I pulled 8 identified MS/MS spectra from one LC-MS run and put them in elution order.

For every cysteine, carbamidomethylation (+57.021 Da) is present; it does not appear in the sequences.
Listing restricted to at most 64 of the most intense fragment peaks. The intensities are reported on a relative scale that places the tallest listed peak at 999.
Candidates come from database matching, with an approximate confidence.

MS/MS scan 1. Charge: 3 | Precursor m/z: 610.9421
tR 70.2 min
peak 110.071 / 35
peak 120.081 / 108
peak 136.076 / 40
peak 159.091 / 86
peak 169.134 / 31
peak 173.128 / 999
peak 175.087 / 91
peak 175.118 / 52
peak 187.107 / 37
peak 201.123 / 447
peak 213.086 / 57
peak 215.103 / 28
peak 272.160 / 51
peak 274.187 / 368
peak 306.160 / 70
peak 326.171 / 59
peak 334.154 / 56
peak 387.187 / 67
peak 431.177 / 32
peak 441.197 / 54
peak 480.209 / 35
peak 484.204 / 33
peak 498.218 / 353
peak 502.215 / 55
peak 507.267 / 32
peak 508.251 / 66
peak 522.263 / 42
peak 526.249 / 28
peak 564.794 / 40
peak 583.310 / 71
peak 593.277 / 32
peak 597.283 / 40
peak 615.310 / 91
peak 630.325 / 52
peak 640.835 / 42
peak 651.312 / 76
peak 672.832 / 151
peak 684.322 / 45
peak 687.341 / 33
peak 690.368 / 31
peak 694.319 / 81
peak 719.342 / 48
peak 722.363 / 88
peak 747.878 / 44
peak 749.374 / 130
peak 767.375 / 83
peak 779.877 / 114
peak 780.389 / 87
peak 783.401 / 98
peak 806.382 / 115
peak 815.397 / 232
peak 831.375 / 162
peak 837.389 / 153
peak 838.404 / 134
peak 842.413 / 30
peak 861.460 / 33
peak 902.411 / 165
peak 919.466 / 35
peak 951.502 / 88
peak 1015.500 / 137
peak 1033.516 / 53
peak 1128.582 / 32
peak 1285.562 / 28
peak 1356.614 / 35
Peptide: ATYSTNCPVWEEAFR
Confidence: 90%
Fragment assignments: y6+ (837.389), y8-H2O+ (1015.500), F immonium (120.081), W immonium (159.091), y5+ (651.312), y8-H2O++ (508.251), y8+ (1033.516), y1+ (175.118), y4+ (522.263), y9++ (597.283), Y immonium (136.076)
Probably co-isolated: SLADVDTILAHTM[Oxidation]GDVR (3+, m/z 610.64): b2+ (201.123), b3+ (272.160), y2+ (274.187), b4+ (387.187), y5+ (593.277), y6+ (694.319), y7+ (831.375), y8+ (902.411), y10+ (1128.582)

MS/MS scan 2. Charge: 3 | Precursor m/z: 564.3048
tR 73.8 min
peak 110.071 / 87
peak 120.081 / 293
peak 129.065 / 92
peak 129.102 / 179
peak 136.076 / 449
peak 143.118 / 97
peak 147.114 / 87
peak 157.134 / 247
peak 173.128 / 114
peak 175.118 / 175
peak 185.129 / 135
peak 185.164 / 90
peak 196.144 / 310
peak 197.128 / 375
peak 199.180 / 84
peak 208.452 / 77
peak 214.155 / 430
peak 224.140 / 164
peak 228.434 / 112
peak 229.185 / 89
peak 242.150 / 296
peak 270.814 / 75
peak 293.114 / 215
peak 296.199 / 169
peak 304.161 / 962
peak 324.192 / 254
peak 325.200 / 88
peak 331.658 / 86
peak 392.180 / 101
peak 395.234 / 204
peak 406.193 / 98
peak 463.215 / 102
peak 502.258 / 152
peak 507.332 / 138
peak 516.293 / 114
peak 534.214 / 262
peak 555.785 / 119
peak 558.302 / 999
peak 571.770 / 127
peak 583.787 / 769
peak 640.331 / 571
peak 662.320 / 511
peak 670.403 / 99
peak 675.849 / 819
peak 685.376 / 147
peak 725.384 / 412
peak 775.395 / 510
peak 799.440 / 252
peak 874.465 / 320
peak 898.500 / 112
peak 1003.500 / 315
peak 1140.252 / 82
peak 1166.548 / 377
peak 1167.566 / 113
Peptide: QLVAIYEVLKDDER
Confidence: 99%
Fragment assignments: precursor-H2O+++ (558.302), y2+ (304.161), y11++ (675.849), y9++ (583.787), y10++ (640.331), y5+ (662.320), y6+ (775.395), Y immonium (136.076), a2+ (214.155), y12++ (725.384), y7+ (874.465), y8+ (1003.500), b2+ (242.150), y4+ (534.214), b3-NH3+ (324.192), b7-H2O+ (799.440), internal AI-CO (157.134), internal YE (293.114), b4-NH3+ (395.234), y1+ (175.118), b2-H2O+ (224.140), y8++ (502.258), b12-H2O++ (685.376), b5-H2O+ (507.332), internal AI (185.129), b8-H2O+ (898.500), internal YEV (392.180), b6-H2O+ (670.403), y5++ (331.658)

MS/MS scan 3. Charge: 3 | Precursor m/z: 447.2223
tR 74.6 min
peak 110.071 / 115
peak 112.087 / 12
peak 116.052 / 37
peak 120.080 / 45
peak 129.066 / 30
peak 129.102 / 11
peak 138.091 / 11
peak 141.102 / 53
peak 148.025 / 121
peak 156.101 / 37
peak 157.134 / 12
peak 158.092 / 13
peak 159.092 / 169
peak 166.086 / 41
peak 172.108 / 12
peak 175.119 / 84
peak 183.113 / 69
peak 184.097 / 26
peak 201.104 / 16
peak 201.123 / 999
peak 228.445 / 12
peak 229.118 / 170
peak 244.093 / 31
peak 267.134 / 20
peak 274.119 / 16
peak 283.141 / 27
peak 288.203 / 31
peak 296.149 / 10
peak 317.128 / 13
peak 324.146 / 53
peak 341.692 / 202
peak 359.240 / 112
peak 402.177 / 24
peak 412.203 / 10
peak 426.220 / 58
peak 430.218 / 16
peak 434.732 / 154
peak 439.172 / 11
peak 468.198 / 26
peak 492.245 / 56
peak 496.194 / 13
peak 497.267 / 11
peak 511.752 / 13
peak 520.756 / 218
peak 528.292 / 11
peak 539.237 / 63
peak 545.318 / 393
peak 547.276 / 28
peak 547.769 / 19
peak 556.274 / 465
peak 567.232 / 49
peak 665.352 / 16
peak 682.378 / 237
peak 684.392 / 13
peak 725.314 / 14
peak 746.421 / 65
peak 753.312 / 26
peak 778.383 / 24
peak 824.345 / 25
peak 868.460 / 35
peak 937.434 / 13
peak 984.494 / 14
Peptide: DLAGDWHWALR
Confidence: 99%
Fragment assignments: a2+ (201.123), y9++ (556.274), y4+ (545.318), y5+ (682.378), y8++ (520.756), y5++ (341.692), b2+ (229.118), W immonium (159.092), y6++ (434.732), H immonium (110.071), y3+ (359.240), y1+ (175.119), y6-NH3++ (426.220), y7++ (492.245), internal WH (324.146), y6+ (868.460), y2+ (288.203), internal AGD (244.093), internal AG (129.066), y5-NH3+ (665.352), y8-H2O++ (511.752), y1-NH3+ (158.092), internal GDWH (496.194), R-NH3 immonium (112.087), y4-NH3+ (528.292), internal DWH (439.172), internal WH-CO (296.149)

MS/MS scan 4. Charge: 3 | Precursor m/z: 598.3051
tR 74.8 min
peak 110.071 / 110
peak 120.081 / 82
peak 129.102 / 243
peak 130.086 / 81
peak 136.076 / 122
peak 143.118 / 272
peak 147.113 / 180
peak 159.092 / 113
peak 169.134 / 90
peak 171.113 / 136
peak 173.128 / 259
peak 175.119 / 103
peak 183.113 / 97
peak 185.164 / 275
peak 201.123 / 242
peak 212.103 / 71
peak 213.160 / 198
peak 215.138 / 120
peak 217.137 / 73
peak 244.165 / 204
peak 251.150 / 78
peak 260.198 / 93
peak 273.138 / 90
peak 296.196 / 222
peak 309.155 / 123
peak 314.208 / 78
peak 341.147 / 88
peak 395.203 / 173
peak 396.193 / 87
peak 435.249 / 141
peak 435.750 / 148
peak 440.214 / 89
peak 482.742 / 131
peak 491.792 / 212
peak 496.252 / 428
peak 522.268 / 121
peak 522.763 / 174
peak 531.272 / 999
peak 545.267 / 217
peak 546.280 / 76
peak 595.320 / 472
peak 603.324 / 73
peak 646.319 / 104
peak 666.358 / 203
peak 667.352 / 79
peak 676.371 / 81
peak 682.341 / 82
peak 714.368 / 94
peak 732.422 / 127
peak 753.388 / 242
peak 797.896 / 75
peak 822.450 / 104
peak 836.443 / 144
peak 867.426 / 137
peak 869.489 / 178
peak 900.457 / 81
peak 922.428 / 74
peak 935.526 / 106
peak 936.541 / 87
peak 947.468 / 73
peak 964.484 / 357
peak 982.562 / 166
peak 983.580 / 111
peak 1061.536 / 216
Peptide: VTIMWTPPNSAVTGYR
Confidence: 99%
Fragment assignments: y10++ (531.272), y5+ (595.320), y4+ (496.252), y9+ (964.484), internal AV-CO (143.118), a2+ (173.128), y7+ (753.388), b2+ (201.123), b3-H2O+ (296.196), y10+ (1061.536), y6+ (666.358), y10-NH3++ (522.763), y3+ (395.203), y8+ (867.426), internal AV (171.113), y9++ (482.742), internal PPN (309.155), Y immonium (136.076), y10-H2O++ (522.268), internal TI (215.138), W immonium (159.092), y1+ (175.119), b2-H2O+ (183.113), b6-H2O+ (714.368), b3+ (314.208), internal PN (212.103)

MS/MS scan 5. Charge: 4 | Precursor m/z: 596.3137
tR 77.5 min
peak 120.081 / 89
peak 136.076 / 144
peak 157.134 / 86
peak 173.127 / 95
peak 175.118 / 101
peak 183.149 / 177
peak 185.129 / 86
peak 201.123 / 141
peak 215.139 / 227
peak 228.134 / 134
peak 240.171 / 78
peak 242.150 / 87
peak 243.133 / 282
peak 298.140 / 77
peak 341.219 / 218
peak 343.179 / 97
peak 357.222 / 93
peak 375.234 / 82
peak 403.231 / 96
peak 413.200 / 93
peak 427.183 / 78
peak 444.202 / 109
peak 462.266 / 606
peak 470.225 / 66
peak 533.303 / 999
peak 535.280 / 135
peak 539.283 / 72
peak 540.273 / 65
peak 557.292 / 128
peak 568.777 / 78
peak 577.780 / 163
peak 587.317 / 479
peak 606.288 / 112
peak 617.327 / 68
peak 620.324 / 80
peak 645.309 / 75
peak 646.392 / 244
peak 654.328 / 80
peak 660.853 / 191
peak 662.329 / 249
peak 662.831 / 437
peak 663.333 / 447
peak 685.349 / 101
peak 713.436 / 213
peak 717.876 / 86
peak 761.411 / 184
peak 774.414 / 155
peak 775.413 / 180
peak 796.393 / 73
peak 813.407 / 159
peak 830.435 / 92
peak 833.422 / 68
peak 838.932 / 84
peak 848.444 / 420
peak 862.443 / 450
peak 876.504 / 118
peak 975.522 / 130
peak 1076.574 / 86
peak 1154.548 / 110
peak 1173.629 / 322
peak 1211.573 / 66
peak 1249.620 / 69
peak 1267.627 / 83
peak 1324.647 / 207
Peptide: LAM[Oxidation]LQEHVESLGPISDLASTVR
Confidence: 99%
Fragment assignments: y5+ (533.303), y4+ (462.266), b12++ iso1 (663.333), b12++ (662.831), y8+ (848.444), y6+ (646.392), b12+ (1324.647), y7+ (761.411), b7-CH4SO+ (775.413), b10++ (577.780), b10+ (1154.548), y1+ (175.118), y3-H2O+ (357.222), internal PISD (413.200), y8-H2O+ (830.435), b2+ (185.129), a2+ (157.134), b11+ (1267.627), y3+ (375.234), b10-H2O++ (568.777), b11-H2O+ (1249.620)

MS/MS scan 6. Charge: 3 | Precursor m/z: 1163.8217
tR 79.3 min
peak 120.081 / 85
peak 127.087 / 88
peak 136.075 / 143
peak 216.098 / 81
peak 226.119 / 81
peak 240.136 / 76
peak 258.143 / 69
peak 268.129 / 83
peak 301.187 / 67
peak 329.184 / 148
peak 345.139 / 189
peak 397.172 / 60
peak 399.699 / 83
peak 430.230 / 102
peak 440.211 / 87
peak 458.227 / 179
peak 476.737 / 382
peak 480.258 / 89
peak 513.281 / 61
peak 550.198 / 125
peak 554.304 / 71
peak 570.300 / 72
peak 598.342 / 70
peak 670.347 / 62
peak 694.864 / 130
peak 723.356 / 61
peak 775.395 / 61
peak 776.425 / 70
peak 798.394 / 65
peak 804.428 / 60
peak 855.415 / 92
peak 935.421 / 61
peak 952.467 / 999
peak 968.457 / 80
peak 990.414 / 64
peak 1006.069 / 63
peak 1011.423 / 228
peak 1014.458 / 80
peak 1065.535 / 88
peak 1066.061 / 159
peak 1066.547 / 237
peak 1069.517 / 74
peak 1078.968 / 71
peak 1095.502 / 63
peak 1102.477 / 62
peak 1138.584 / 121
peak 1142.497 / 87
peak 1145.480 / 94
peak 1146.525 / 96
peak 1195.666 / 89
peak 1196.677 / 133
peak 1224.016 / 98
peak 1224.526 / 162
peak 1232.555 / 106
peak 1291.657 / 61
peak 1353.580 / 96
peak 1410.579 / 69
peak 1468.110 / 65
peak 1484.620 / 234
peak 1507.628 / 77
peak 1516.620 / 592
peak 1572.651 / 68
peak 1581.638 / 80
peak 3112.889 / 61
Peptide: LSGAEPDDEEYQEFEEM[Oxidation]LEHAETAQDFASR
Confidence: 90%
Fragment assignments: y25++ (1516.620), y25-CH4SO++ (1484.620), internal SGAE (345.139), b5+ (458.227), y20++ iso1 (1224.526), b4+ (329.184), Y immonium (136.075), y11+ (1232.555), a5+ (430.230), y20++ (1224.016), y4+ (480.258), y19++ (1142.497), b5-H2O+ (440.211), F immonium (120.081), internal SGA (216.098), y25-H2O++ (1507.628), b3-H2O+ (240.136), b3+ (258.143), y23++ (1410.579), y26-NH3++ (1572.651), a4+ (301.187), y24++ (1468.110), y10+ (1095.502), y6+ (723.356)

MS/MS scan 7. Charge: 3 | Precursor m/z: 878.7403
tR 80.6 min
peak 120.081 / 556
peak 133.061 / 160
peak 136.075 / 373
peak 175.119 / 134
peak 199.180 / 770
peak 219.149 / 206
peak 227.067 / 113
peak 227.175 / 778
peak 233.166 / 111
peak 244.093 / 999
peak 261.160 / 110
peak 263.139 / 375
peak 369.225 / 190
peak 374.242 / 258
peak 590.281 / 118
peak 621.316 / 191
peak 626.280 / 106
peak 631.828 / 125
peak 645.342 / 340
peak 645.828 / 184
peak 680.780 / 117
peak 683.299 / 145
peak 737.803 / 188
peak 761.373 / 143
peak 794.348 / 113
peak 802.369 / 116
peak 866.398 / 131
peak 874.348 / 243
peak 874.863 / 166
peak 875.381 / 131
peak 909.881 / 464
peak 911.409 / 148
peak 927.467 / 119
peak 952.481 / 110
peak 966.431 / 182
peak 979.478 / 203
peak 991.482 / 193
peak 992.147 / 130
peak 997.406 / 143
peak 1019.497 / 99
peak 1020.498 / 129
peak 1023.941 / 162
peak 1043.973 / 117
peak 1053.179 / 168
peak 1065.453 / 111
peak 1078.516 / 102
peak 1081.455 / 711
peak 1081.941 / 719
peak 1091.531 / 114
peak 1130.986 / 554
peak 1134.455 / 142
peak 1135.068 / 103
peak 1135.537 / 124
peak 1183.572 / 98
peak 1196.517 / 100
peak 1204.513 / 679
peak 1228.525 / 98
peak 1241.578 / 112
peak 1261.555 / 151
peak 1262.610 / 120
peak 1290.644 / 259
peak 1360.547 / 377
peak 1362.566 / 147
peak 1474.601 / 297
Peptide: ILFVDDIACINPEHCMQVCGSR
Confidence: 90%
Fragment assignments: b2+ (227.175), a2+ (199.180), y18++ (1081.455), y20++ (1204.513), F immonium (120.081), y19++ (1130.986), y15++ (909.881), y11+ (1360.547), y12+ (1474.601), b3+ (374.242), y14++ (874.348), y12++ (737.803), y16++ (966.431), y17++ (1023.941), y8+ (997.406), y9+ (1134.455), y1+ (175.119), y11++ (680.780), y13++ (794.348), internal LF-CO (233.166), internal LF (261.160), b18++ (1078.516)

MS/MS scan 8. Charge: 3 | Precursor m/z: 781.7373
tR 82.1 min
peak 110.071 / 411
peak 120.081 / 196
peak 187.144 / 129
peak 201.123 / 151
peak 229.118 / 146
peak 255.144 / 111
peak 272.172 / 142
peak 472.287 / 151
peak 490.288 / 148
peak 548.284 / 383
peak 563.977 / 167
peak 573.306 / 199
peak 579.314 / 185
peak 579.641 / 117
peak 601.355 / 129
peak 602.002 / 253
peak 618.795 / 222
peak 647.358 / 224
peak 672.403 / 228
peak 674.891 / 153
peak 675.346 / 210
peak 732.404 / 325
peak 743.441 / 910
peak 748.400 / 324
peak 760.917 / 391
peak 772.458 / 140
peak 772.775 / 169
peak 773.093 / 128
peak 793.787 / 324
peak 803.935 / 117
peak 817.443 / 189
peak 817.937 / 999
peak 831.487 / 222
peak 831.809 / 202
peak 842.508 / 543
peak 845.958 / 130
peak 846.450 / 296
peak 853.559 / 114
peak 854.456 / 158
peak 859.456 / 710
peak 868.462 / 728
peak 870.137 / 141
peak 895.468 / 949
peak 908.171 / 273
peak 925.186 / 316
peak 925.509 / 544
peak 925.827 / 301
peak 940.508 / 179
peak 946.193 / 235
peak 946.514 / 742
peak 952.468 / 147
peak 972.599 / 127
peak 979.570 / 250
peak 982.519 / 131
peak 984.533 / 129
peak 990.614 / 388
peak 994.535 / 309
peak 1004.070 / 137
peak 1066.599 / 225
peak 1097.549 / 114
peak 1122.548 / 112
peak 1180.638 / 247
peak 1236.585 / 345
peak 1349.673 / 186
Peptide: VELQHIATDDNLVFTVPEFR
Confidence: 90%
Fragment assignments: y7+ (895.468), H immonium (110.071), y4+ (548.284), b11+ (1236.585), y6+ (748.400), y8+ (994.535), y5+ (647.358), b11++ (618.795), b12++ (675.346), F immonium (120.081), b12+ (1349.673), a2+ (201.123), b2+ (229.118), b10+ (1122.548)

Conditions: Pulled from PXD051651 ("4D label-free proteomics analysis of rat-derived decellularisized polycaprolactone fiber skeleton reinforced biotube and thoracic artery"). The sample comes from Rattus norvegicus. The sample: material: decellularized polycaprolactone fiber reinforced biotube. Peptides were produced with trypsin as the protease. Acquisition: HCD on Orbitrap Fusion.